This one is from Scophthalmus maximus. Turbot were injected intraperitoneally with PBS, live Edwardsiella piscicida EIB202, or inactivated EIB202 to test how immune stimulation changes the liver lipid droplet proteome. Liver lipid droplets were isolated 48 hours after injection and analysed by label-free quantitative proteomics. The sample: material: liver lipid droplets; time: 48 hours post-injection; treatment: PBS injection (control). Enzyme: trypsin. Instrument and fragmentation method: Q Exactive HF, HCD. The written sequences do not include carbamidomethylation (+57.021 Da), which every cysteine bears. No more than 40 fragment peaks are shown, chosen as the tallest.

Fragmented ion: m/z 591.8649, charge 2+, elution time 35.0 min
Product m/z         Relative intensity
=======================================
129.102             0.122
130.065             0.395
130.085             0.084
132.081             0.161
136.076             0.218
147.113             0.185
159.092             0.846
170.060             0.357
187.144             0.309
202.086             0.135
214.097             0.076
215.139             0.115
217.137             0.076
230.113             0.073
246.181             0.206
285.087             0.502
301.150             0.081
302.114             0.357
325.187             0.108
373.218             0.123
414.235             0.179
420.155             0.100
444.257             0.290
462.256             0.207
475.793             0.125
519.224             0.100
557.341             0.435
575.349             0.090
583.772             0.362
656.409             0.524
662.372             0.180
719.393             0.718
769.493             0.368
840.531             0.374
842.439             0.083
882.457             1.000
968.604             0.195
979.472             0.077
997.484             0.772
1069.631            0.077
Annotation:
373.218 → y3
444.257 → y4
557.341 → y5
656.409 → y6
769.493 → y7
840.531 → y8
1069.631 → y10
215.139 → b2
414.235 → b4
475.793 → y9-H2O++
325.187 → b3-H2O
187.144 → a2
301.150 → int. TQA
Interpretation: ITQALVLAPTR, near certain
PTMs: none; Formula: C53H95N15O15; Precursor mass error: +1.7 ppm; Bond coverage: 8 of 10; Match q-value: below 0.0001; Residues the ladder does not order: P9-R11
Likely also present: WDYGSLSEVK, charge 2, m/z 592.29; its peaks: y1 147.113, y2 246.181, b2 302.114, y4 462.256, y6 662.372, y7 719.393, y8 882.457, y9 997.484